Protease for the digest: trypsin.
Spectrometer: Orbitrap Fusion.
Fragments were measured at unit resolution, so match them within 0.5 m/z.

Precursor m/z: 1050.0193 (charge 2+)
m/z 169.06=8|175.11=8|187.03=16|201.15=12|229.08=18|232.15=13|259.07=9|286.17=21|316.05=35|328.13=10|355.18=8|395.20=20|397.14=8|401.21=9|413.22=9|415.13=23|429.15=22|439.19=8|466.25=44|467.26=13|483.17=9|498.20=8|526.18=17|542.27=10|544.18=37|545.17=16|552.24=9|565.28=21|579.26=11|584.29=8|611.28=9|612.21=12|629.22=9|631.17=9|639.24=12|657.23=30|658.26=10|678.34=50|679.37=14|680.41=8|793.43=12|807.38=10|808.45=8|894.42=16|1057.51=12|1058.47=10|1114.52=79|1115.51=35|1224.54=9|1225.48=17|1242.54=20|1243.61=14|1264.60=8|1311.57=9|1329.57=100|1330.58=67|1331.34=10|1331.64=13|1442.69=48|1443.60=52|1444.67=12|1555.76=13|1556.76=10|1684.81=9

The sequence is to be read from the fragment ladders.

Neutral precursor mass: 2098.024 Da, from m/z 1050.0193 at charge 2+.

y ladder, read from the C-terminal end, beginning with water plus a proton (19.018):
y1 175.11: +156.09 = R
y2 232.15: +57.04 = G
y3 395.20: +163.05 = Y
y4 466.25: +71.05 = A
y5 565.28: +99.03 = V
y6 678.34: +113.06 = L/I
y7 793.43: +115.09 = D
y8 894.42: +100.99 = T
y9 1057.51: +163.09 = Y
y10 1114.52: +57.01 = G
y11 1242.54: +128.02 = K/Q
y12 1329.57: +87.03 = S
y13 1442.69: +113.12 = L/I
y14 1555.76: +113.07 = L/I
y15 1684.81: +129.05 = E
From the last y ion to the intact peptide (MH+): 414.22 = residues not identified by this step

b series (read from the N-terminus; start 1.007, a proton):
b2 229.08: +228.07 = possibly D + L/I, or E + V, or M + P, or N + N (order not shown)
b3 286.17: +57.09 = G
b4 415.13: +128.96 = E
b5 544.18: +129.05 = E
b6 657.23: +113.05 = L/I

Putting the steps together: <gap 228.07>GEELLS(K/Q)GYTDLVAYGR. This is not a full sequence. I and L are not distinguished.

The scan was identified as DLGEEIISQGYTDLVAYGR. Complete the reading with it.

228.07 Da is DL, whose residues add up to 228.111.
Peptide mass: 2098.022 Da (calculated).

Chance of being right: 0.99
Annotated peaks:
175.11	y1
201.15	a2
229.08	b2
232.15	y2
286.17	b3
395.20	y3
397.14	b4-18
415.13	b4
466.25	y4
467.26	y4 isotope
526.18	b5-18
544.18	b5
545.17	b5 isotope
565.28	y5
629.22	a6
639.24	b6-18
657.23	b6
658.26	b6 isotope
678.34	y6
679.37	y6 isotope
793.43	y7
894.42	y8
1057.51	y9
1058.47	y9 isotope
1114.52	y10
1115.51	y10 isotope
1224.54	y11-18
1225.48	y11-17
1242.54	y11
1243.61	y11 isotope
1311.57	y12-18
1329.57	y12
1330.58	y12 isotope
1442.69	y13
1443.60	y13 isotope
1555.76	y14
1556.76	y14 isotope
1684.81	y15